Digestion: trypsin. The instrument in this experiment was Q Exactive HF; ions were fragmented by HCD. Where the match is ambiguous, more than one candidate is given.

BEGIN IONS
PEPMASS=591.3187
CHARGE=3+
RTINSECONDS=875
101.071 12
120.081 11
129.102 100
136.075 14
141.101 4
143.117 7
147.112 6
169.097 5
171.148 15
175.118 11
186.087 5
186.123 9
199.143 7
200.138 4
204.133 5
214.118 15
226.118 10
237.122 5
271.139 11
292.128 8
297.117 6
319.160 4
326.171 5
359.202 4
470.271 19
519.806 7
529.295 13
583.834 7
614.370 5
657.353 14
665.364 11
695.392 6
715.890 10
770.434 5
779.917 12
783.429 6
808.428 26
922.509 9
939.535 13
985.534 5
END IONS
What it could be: {"[Carbamidomethyl]-VGGATYQVPVEVRPSR": 0.85}
Elemental formula: C77H126N24O24
Precursor mass error: -1.9 ppm
Share of listed intensity explained: 69%
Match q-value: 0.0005
Observed mass: 1770.934 Da
Residues the ladder does not order: P9-E11, V12-R13, P14-S15
Annotation: 101.071: Imm-Q, 129.102: a1, 136.075: Imm-Y, 175.118: y1, 186.087: internal-GGA, 186.123: a2, 214.118: b2, 271.139: b3, 292.128: internal-YQ, 326.171: internal-PVE, 359.202: y3, 470.271: y8²⁺, 519.806: y9²⁺, 583.834: y10²⁺, 614.370: y5, 665.364: y11²⁺, 715.890: y12²⁺, 779.917: y14²⁺, 808.428: y15²⁺, 922.509: y8-NH3, 939.535: y8